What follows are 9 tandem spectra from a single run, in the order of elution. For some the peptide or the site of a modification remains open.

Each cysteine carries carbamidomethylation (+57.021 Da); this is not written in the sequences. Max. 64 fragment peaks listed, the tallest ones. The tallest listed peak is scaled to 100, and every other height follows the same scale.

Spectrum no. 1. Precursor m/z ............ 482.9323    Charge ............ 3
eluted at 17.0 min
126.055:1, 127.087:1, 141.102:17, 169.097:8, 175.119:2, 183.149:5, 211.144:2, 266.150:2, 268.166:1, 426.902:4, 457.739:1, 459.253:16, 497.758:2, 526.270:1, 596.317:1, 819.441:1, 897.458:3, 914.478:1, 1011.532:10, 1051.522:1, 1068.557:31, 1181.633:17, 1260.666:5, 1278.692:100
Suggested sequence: APPLGPPGSGRPSTR - high
Mods: none
Explained peaks:
126.055:1 unknown, 127.087:1 unknown, 141.102:17 a2, 169.097:8 b2, 175.119:2 y1, 183.149:5 internal PL-CO, 211.144:2 internal PL, 266.150:2 b3, 268.166:1 internal PLG, 426.902:4 y13 3+, 457.739:1 y9 2+, 459.253:16 y14 3+, 497.758:2 y10-NH3 2+, 526.270:1 y11-NH3 2+, 596.317:1 unknown, 819.441:1 unknown, 897.458:3 y9-NH3, 914.478:1 y9, 1011.532:10 y10, 1051.522:1 y11-NH3, 1068.557:31 y11, 1181.633:17 y12, 1260.666:5 y13-H2O, 1278.692:100 y13

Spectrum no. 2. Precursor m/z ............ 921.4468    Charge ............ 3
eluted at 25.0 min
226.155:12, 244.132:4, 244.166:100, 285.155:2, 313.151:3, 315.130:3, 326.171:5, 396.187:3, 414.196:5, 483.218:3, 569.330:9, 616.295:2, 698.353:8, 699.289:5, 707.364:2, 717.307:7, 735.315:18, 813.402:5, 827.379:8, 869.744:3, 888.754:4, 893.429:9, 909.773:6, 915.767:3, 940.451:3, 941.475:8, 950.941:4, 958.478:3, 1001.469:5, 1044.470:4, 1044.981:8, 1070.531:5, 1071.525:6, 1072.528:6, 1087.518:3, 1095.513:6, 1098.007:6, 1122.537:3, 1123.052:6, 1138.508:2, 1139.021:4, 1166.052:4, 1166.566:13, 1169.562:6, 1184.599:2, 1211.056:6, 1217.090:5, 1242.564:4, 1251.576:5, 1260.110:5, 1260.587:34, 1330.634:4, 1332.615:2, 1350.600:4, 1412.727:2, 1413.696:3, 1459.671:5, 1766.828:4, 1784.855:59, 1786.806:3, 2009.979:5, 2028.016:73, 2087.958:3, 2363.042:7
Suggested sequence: VGSSTSTDPSTSKDTQIEKDEPLDPK - high
Mods: none
Explained peaks:
226.155:12 y2-H2O, 244.132:4 b3, 244.166:100 y2, 285.155:2 unknown, 313.151:3 b4-H2O, 315.130:3 unknown, 326.171:5 internal PLD, 396.187:3 unknown, 414.196:5 b5-H2O, 483.218:3 unknown, 569.330:9 y5, 616.295:2 internal PSTSKD, 698.353:8 y12-NH3 2+, 699.289:5 unknown, 707.364:2 unknown, 717.307:7 b8-H2O, 735.315:18 b8, 813.402:5 y7, 827.379:8 unknown, 869.744:3 unknown, 888.754:4 unknown, 893.429:9 unknown, 909.773:6 unknown, 915.767:3 precursor-NH3 3+, 940.451:3 unknown, 941.475:8 y8, 950.941:4 unknown, 958.478:3 unknown, 1001.469:5 unknown, 1044.470:4 unknown, 1044.981:8 unknown, 1070.531:5 y9, 1071.525:6 unknown, 1072.528:6 unknown, 1087.518:3 unknown, 1095.513:6 unknown, 1098.007:6 unknown, 1122.537:3 y20 2+, 1123.052:6 unknown, 1138.508:2 unknown, 1139.021:4 unknown, 1166.052:4 y21 2+, 1166.566:13 unknown, 1169.562:6 unknown, 1184.599:2 unknown, 1211.056:6 unknown, 1217.090:5 unknown, 1242.564:4 unknown, 1251.576:5 b24-NH3 2+, 1260.110:5 b24 2+, 1260.587:34 unknown, 1330.634:4 unknown, 1332.615:2 b14-H2O, 1350.600:4 b14, 1412.727:2 y12, 1413.696:3 unknown, 1459.671:5 unknown, 1766.828:4 unknown, 1784.855:59 unknown, 1786.806:3 unknown, 2009.979:5 y18-H2O, 2028.016:73 y18, 2087.958:3 unknown, 2363.042:7 unknown

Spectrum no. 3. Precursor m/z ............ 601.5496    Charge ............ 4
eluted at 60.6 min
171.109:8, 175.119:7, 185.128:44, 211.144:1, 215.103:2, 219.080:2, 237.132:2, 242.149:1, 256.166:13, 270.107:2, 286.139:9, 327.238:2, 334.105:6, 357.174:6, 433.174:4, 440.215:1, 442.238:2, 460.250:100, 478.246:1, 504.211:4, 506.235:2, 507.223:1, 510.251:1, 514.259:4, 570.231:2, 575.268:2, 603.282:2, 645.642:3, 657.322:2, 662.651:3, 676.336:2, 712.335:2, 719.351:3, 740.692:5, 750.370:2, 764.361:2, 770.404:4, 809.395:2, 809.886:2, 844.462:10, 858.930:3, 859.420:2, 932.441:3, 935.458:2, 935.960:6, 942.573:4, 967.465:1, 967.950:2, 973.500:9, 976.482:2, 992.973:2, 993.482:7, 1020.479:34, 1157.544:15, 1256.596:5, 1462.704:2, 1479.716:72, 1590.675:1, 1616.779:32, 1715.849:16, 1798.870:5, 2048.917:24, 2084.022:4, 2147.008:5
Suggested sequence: LAAVDAM(+15.99)VHPFFDELRDPSTR - very high
Mods: oxidation on M7
Explained peaks:
171.109:8 unknown, 175.119:7 y1, 185.128:44 b2, 211.144:1 unknown, 215.103:2 internal VD, 219.080:2 internal AM(+15.99), 237.132:2 internal VH, 242.149:1 internal AAV, 256.166:13 b3, 270.107:2 unknown, 286.139:9 internal AVD, 327.238:2 unknown, 334.105:6 internal DAM(+15.99), 357.174:6 internal AAVD, 433.174:4 internal VDAM(+15.99), 440.215:1 unknown, 442.238:2 y4-H2O, 460.250:100 y4, 478.246:1 y8-H2O 2+, 504.211:4 unknown, 506.235:2 unknown, 507.223:1 internal PFFD, 510.251:1 unknown, 514.259:4 internal DELR, 570.231:2 unknown, 575.268:2 unknown, 603.282:2 unknown, 645.642:3 unknown, 657.322:2 unknown, 662.651:3 unknown, 676.336:2 unknown, 712.335:2 unknown, 719.351:3 unknown, 740.692:5 unknown, 750.370:2 unknown, 764.361:2 unknown, 770.404:4 unknown, 809.395:2 unknown, 809.886:2 unknown, 844.462:10 y7, 858.930:3 unknown, 859.420:2 unknown, 932.441:3 unknown, 935.458:2 y16-CH4SO 2+, 935.960:6 unknown, 942.573:4 unknown, 967.465:1 y16 2+, 967.950:2 unknown, 973.500:9 y8, 976.482:2 unknown, 992.973:2 unknown, 993.482:7 unknown, 1020.479:34 unknown, 1157.544:15 unknown, 1256.596:5 unknown, 1462.704:2 y12-NH3, 1479.716:72 y12, 1590.675:1 unknown, 1616.779:32 y13, 1715.849:16 y14, 1798.870:5 unknown, 2048.917:24 unknown, 2084.022:4 y18-CH4SO, 2147.008:5 unknown

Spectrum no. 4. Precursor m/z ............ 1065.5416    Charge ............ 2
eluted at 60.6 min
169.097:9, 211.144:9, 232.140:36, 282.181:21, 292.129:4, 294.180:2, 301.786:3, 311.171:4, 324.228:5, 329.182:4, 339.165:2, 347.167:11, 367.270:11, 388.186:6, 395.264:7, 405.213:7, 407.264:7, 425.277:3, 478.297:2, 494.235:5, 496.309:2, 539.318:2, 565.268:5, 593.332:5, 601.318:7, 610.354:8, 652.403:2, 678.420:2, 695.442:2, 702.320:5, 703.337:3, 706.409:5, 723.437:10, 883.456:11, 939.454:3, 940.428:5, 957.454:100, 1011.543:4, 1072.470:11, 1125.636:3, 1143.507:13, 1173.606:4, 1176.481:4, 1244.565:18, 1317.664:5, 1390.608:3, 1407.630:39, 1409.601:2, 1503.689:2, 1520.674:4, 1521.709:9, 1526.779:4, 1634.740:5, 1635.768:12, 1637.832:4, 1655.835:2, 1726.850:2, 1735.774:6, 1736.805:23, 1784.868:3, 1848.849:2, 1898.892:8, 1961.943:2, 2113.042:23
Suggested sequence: QYLAENGTEIKPYTDLFK - high
Mods: none
Explained peaks:
169.097:9 unknown, 211.144:9 unknown, 232.140:36 unknown, 282.181:21 unknown, 292.129:4 b2, 294.180:2 y2, 301.786:3 unknown, 311.171:4 unknown, 324.228:5 unknown, 329.182:4 unknown, 339.165:2 unknown, 347.167:11 unknown, 367.270:11 unknown, 388.186:6 b3-NH3, 395.264:7 unknown, 405.213:7 b3, 407.264:7 y3, 425.277:3 unknown, 478.297:2 unknown, 494.235:5 unknown, 496.309:2 unknown, 539.318:2 unknown, 565.268:5 unknown, 593.332:5 unknown, 601.318:7 unknown, 610.354:8 unknown, 652.403:2 unknown, 678.420:2 unknown, 695.442:2 unknown, 702.320:5 unknown, 703.337:3 unknown, 706.409:5 unknown, 723.437:10 unknown, 883.456:11 y7, 939.454:3 unknown, 940.428:5 unknown, 957.454:100 unknown, 1011.543:4 y8, 1072.470:11 unknown, 1125.636:3 unknown, 1143.507:13 unknown, 1173.606:4 unknown, 1176.481:4 unknown, 1244.565:18 unknown, 1317.664:5 unknown, 1390.608:3 unknown, 1407.630:39 unknown, 1409.601:2 unknown, 1503.689:2 unknown, 1520.674:4 unknown, 1521.709:9 unknown, 1526.779:4 unknown, 1634.740:5 unknown, 1635.768:12 unknown, 1637.832:4 unknown, 1655.835:2 unknown, 1726.850:2 unknown, 1735.774:6 unknown, 1736.805:23 unknown, 1784.868:3 unknown, 1848.849:2 unknown, 1898.892:8 unknown, 1961.943:2 unknown, 2113.042:23 unknown

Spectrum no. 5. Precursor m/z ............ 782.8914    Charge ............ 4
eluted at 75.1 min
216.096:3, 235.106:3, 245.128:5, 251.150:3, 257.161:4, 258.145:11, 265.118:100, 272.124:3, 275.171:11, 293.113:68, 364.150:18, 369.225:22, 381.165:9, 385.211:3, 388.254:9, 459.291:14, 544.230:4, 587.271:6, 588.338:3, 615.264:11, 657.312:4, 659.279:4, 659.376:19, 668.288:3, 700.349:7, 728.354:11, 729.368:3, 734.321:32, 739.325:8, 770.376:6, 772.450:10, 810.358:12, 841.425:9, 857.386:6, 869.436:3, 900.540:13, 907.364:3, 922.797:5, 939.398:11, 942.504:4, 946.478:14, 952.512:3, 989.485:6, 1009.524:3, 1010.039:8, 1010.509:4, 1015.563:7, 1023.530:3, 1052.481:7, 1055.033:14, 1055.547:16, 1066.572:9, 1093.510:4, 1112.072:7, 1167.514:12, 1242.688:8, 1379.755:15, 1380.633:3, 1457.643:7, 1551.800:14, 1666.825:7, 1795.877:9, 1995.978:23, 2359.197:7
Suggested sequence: YEAYGWHILTVEDGDHNLDKIAEALQK - very high
Mods: none
Explained peaks:
216.096:3 unknown, 235.106:3 internal AY, 245.128:5 unknown, 251.150:3 internal HI, 257.161:4 y2-H2O, 258.145:11 y2-NH3, 265.118:100 a2, 272.124:3 internal AEA, 275.171:11 y2, 293.113:68 b2, 364.150:18 b3, 369.225:22 unknown, 381.165:9 internal GWH, 385.211:3 unknown, 388.254:9 y3, 459.291:14 y4, 544.230:4 unknown, 587.271:6 unknown, 588.338:3 y5, 615.264:11 unknown, 657.312:4 unknown, 659.279:4 unknown, 659.376:19 y6, 668.288:3 unknown, 700.349:7 unknown, 728.354:11 unknown, 729.368:3 unknown, 734.321:32 unknown, 739.325:8 unknown, 770.376:6 unknown, 772.450:10 y7, 810.358:12 unknown, 841.425:9 unknown, 857.386:6 unknown, 869.436:3 unknown, 900.540:13 y8, 907.364:3 b7, 922.797:5 unknown, 939.398:11 unknown, 942.504:4 unknown, 946.478:14 unknown, 952.512:3 unknown, 989.485:6 y18-H2O 2+, 1009.524:3 unknown, 1010.039:8 unknown, 1010.509:4 unknown, 1015.563:7 y9, 1023.530:3 unknown, 1052.481:7 unknown, 1055.033:14 y19 2+, 1055.547:16 unknown, 1066.572:9 unknown, 1093.510:4 unknown, 1112.072:7 unknown, 1167.514:12 unknown, 1242.688:8 y11, 1379.755:15 y12, 1380.633:3 unknown, 1457.643:7 unknown, 1551.800:14 y14, 1666.825:7 y15, 1795.877:9 y16, 1995.978:23 y18, 2359.197:7 y21
Probable co-eluting peptide: ANNLDIEVVNVDLEAANEDYK (3+), giving 668.288 -> y5; 739.325 -> y6; 810.358 -> y7; 939.398 -> y8; 1052.481 -> y9; 1167.514 -> y10

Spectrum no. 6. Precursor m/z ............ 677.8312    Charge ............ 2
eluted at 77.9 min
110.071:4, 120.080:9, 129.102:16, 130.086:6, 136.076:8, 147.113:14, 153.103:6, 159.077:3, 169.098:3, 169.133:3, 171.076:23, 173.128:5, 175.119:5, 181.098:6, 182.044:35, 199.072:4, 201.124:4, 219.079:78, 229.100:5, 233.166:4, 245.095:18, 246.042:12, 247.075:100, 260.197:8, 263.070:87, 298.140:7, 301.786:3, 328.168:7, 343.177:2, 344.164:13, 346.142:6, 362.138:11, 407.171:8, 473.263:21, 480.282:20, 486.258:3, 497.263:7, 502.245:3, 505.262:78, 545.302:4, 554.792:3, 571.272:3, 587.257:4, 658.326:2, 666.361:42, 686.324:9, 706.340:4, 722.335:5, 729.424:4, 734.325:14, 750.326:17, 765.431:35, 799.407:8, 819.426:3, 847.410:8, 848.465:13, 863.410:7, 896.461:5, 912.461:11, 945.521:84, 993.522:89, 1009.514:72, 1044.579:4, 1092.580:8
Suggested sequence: DMVPM(+15.99)VWGYIK - low; else DM(+15.99)VPMVWGYIK - low
Positional isomers that this scan does not fully resolve.
Explained peaks (top candidate):
110.071:4 unknown, 120.080:9 unknown, 129.102:16 y1-H2O, 130.086:6 y1-NH3, 136.076:8 immonium Y, 147.113:14 y1, 153.103:6 unknown, 159.077:3 unknown, 169.098:3 unknown, 169.133:3 unknown, 171.076:23 unknown, 173.128:5 unknown, 175.119:5 unknown, 181.098:6 unknown, 182.044:35 unknown, 199.072:4 unknown, 201.124:4 unknown, 219.079:78 a2, 229.100:5 unknown, 233.166:4 unknown, 245.095:18 internal PM(+15.99), 246.042:12 unknown, 247.075:100 b2, 260.197:8 y2, 263.070:87 unknown, 298.140:7 unknown, 301.786:3 unknown, 328.168:7 internal MVP, 343.177:2 internal VWG, 344.164:13 internal VPM(+15.99), 346.142:6 b3, 362.138:11 unknown, 407.171:8 internal WGY, 473.263:21 y8-CH4SO 2+, 480.282:20 y4, 486.258:3 unknown, 497.263:7 unknown, 502.245:3 unknown, 505.262:78 y8 2+, 545.302:4 unknown, 554.792:3 y9 2+, 571.272:3 unknown, 587.257:4 unknown, 658.326:2 unknown, 666.361:42 y5, 686.324:9 unknown, 706.340:4 unknown, 722.335:5 unknown, 729.424:4 unknown, 734.325:14 unknown, 750.326:17 internal PM(+15.99)VWGY, 765.431:35 y6, 799.407:8 unknown, 819.426:3 unknown, 847.410:8 unknown, 848.465:13 y7-CH4SO, 863.410:7 unknown, 896.461:5 unknown, 912.461:11 y7, 945.521:84 y8-CH4SO, 993.522:89 unknown, 1009.514:72 y8, 1044.579:4 unknown, 1092.580:8 unknown

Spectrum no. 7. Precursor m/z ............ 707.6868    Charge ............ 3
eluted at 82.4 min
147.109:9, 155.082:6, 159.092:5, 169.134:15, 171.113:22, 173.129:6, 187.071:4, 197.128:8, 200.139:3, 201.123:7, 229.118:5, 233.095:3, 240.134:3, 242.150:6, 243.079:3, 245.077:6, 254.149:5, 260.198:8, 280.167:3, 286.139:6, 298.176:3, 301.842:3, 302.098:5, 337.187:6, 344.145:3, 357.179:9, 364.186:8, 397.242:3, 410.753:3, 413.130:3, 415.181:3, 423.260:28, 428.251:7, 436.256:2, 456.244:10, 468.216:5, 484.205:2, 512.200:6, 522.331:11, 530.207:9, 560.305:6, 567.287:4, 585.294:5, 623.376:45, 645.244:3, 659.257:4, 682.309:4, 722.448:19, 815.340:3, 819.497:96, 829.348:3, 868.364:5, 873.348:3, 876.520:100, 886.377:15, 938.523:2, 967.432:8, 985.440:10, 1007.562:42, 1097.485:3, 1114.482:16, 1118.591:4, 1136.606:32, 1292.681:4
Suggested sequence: GLADVEDEGVEMGPVTVYLK - very high
Mods: none
Explained peaks:
147.109:9 unknown, 155.082:6 internal GP, 159.092:5 unknown, 169.134:15 internal PV-CO, 171.113:22 b2, 173.129:6 internal VT-CO, 187.071:4 internal AD, 197.128:8 internal PV, 200.139:3 unknown, 201.123:7 internal VT, 229.118:5 internal VE, 233.095:3 unknown, 240.134:3 unknown, 242.150:6 b3, 243.079:3 unknown, 245.077:6 internal ED, 254.149:5 internal GPV, 260.198:8 y2, 280.167:3 internal PVT-H2O, 286.139:6 internal ADV, 298.176:3 internal PVT, 301.842:3 unknown, 302.098:5 internal DEG, 337.187:6 unknown, 344.145:3 internal DVE, 357.179:9 b4, 364.186:8 internal TVY, 397.242:3 internal PVTV, 410.753:3 unknown, 413.130:3 unknown, 415.181:3 internal ADVE, 423.260:28 y3, 428.251:7 a5, 436.256:2 unknown, 456.244:10 b5, 468.216:5 unknown, 484.205:2 unknown, 512.200:6 unknown, 522.331:11 y4, 530.207:9 unknown, 560.305:6 internal PVTVY, 567.287:4 b6-H2O, 585.294:5 b6, 623.376:45 y5, 645.244:3 unknown, 659.257:4 unknown, 682.309:4 b7-H2O, 722.448:19 y6, 815.340:3 unknown, 819.497:96 y7, 829.348:3 b8, 868.364:5 b9-H2O, 873.348:3 unknown, 876.520:100 y8, 886.377:15 b9, 938.523:2 unknown, 967.432:8 b10-H2O, 985.440:10 b10, 1007.562:42 y9, 1097.485:3 unknown, 1114.482:16 b11, 1118.591:4 y10-H2O, 1136.606:32 y10, 1292.681:4 y12

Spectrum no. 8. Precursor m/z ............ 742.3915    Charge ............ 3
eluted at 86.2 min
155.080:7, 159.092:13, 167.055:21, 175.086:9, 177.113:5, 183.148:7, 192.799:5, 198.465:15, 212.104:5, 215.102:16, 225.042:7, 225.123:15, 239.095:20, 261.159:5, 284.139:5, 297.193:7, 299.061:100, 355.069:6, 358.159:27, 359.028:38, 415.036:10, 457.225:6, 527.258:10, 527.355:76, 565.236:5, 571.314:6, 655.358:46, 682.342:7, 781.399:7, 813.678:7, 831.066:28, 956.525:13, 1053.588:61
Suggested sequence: (+42.01)-TVDVNTQSLATPGGISDPGLIK - low
Explained peaks:
155.080:7 unknown, 159.092:13 unknown, 167.055:21 unknown, 175.086:9 unknown, 177.113:5 unknown, 183.148:7 unknown, 192.799:5 unknown, 198.465:15 unknown, 212.104:5 internal PGG, 215.102:16 unknown, 225.042:7 unknown, 225.123:15 b2-H2O, 239.095:20 unknown, 261.159:5 unknown, 284.139:5 unknown, 297.193:7 unknown, 299.061:100 unknown, 355.069:6 unknown, 358.159:27 b3, 359.028:38 unknown, 415.036:10 unknown, 457.225:6 b4, 527.258:10 unknown, 527.355:76 y5, 565.236:5 unknown, 571.314:6 unknown, 655.358:46 unknown, 682.342:7 unknown, 781.399:7 unknown, 813.678:7 unknown, 831.066:28 unknown, 956.525:13 y10, 1053.588:61 y11

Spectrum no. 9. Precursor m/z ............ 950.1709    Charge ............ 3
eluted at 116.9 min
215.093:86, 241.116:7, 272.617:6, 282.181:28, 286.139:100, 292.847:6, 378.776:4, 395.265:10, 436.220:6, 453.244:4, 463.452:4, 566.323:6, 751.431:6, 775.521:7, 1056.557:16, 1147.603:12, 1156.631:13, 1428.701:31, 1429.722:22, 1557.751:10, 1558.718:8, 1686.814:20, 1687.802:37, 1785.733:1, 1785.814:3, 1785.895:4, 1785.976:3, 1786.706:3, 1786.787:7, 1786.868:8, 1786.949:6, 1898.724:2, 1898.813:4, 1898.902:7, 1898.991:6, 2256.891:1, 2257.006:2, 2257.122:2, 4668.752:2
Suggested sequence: DVAVGNPIAILVEEGTDVSAFKDFTLK - high
Mods: none
Explained peaks:
215.093:86 unknown, 241.116:7 unknown, 272.617:6 unknown, 282.181:28 internal PIA, 286.139:100 b3, 292.847:6 unknown, 378.776:4 unknown, 395.265:10 internal PIAI, 436.220:6 unknown, 453.244:4 unknown, 463.452:4 unknown, 566.323:6 unknown, 751.431:6 y6, 775.521:7 unknown, 1056.557:16 y9, 1147.603:12 unknown, 1156.631:13 unknown, 1428.701:31 unknown, 1429.722:22 unknown, 1557.751:10 y14, 1558.718:8 unknown, 1686.814:20 y15, 1687.802:37 unknown, 1785.733:1 unknown, 1785.814:3 unknown, 1785.895:4 y16, 1785.976:3 unknown, 1786.706:3 unknown, 1786.787:7 unknown, 1786.868:8 unknown, 1786.949:6 unknown, 1898.724:2 unknown, 1898.813:4 unknown, 1898.902:7 unknown, 1898.991:6 y17, 2256.891:1 unknown, 2257.006:2 unknown, 2257.122:2 unknown, 4668.752:2 unknown

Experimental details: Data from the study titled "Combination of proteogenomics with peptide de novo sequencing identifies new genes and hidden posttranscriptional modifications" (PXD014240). In terms of species, the sample is from Sordaria macrospora. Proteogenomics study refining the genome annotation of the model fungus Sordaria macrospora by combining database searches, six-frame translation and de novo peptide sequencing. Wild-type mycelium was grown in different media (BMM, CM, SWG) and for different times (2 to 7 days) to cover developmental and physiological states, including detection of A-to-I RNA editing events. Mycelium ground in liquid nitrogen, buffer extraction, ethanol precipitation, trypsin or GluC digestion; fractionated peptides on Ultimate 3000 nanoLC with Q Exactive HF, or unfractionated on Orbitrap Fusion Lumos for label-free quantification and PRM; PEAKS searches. Conditions of this sample: strain: R19027 (wild type); genotype: wild type; genome: PRJNA391581; material: mycelium; time: 7 days; medium: BMM liquid medium; method: trypsin digestion, pH 8. Peptides were produced with trypsin as the protease.